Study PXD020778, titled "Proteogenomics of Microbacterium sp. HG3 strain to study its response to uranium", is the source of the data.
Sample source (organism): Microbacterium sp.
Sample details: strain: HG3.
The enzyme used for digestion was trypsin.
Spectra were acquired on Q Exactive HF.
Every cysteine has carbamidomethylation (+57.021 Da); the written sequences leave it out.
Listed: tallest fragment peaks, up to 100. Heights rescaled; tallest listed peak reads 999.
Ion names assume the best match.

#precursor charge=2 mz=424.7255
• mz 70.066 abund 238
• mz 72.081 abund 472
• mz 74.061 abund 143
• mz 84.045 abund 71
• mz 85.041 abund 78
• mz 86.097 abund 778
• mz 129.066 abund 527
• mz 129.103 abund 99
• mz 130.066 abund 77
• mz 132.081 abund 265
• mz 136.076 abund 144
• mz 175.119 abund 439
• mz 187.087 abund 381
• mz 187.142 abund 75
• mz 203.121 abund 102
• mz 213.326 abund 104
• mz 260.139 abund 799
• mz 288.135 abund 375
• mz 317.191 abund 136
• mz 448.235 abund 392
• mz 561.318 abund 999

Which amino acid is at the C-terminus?
Arginine, written R.

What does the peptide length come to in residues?
7 residues in total.

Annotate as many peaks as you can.
175.12: y1 +R, 317.19: y3 +AA, 448.24: y4 +M, 561.32: y5 +L, 288.14: b2 +TW, 74.06: a1, 260.14: a2, 86.10: imm. L/I

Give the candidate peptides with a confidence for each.
TWLMAAR [98%]

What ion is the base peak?
You are looking at y5 at m/z 561.318, which corresponds to the last 5 residues (LMAAR), charge 1+.

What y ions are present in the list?
y1, y3, y4 and y5.